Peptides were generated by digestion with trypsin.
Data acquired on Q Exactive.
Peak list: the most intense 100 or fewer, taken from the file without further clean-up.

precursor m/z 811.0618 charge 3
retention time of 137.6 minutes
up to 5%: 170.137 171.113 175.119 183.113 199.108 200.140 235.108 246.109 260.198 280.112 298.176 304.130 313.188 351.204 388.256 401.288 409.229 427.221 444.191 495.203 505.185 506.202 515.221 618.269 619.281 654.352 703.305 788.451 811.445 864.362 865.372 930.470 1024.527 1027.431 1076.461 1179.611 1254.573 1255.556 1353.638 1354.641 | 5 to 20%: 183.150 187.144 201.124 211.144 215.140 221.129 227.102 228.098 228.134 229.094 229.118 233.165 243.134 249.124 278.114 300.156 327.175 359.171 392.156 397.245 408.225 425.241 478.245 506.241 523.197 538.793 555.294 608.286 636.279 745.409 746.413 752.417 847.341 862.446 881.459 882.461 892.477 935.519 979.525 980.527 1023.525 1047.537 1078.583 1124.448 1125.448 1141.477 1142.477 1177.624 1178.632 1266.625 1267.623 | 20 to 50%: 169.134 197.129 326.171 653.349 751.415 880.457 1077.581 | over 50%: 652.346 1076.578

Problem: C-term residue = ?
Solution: Lysine, K.

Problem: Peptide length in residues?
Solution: It contains 22 residues.

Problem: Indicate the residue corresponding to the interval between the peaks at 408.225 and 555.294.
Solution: Peak-to-peak difference 147.069; matches phenylalanine (F), residue mass 147.068.

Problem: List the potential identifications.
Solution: AGSC[Carbamidomethyl]FINNYNITPVEVPFGGFK (confidence 99%)

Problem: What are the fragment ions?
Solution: 652.35 y6; 1076.58 y10; 653.35 y6 iso1; 1077.58 y10 iso1; 880.46 y8; 169.13 internal PV-CO; 751.42 y7; 326.17 internal PVE; 197.13 internal PV; 881.46 y8 iso1; 1078.58 y10 iso2; 408.23 y4; 979.53 y9; 752.42 y7 iso1; 229.12 internal VE; 215.14 internal IT; 201.12 internal VE-CO; 425.24 internal PVEV; 1177.62 y11; 506.24 internal PFGGF; 523.20 b5; 278.11 internal NY; 1178.63 y11 iso1; 392.16 internal NNY; 882.46 y8 iso2; 847.34 b8-NH3; 229.09 internal NN; 1124.45 b10-NH3; 1141.48 b10; 538.79 y10^2; 359.17 internal PFGG; 1125.45 b10-NH3 iso1; 327.18 internal PVE iso1; 555.29 y5; 228.13 internal IN; 1142.48 b10 iso1; 636.28 b6; 980.53 y9 iso1; 187.14 internal IT-CO; 608.29 a6; 862.45 y8-H2O; 505.19 b5-H2O; 199.11 internal TP; 171.11 internal TP-CO; 618.27 b6-H2O; 298.18 internal TPV; 1027.43 b9; 654.35 y6 iso2; 864.36 b8; 351.20 y3; 865.37 b8 iso1; 495.20 a5; 427.22 internal TPVE; 200.14 internal IN-CO; 506.20 internal NNYN; 170.14 internal PV-CO iso1; 409.23 y4 iso1